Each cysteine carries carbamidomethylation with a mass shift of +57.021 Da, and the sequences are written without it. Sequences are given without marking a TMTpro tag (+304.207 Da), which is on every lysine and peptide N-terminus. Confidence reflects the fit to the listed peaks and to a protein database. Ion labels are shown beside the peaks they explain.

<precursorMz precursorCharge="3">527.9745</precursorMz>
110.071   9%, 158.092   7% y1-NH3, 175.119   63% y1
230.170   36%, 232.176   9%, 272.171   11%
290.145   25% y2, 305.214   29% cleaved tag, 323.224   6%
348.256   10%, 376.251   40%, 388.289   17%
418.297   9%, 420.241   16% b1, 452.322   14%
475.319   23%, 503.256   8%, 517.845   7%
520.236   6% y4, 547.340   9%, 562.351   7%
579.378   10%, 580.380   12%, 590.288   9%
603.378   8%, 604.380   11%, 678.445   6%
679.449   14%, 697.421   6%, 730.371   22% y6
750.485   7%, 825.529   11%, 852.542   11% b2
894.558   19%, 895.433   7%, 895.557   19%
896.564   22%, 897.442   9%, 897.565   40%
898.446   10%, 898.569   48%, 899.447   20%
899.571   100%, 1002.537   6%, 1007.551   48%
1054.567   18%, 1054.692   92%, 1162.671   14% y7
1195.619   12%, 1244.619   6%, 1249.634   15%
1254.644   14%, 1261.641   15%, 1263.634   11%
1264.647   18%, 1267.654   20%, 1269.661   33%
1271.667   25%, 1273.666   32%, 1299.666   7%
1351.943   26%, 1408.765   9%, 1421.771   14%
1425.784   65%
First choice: DKPITEDR
Est. probability: 90%
PTMs: only the fixed ones | Molecular formula: C56[13C]14H118N14[15N]4O22 | Precursor error: -0.2 ppm | Explained intensity: 15% | Bonds covered: 5 of 7 | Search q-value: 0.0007 | Protein match: Proliferation marker protein Ki-67 (Mki67, E9PVX6) | Residues: 986-993

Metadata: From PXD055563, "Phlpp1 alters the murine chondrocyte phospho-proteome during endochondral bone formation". Sample organism: Mus musculus. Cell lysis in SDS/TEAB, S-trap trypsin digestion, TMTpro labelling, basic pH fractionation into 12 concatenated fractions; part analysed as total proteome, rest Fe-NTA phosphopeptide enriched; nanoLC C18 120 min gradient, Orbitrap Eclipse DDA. The sample: material: chondrocytes; extract: total protein (unenriched); fraction: 11. Enzyme: trypsin.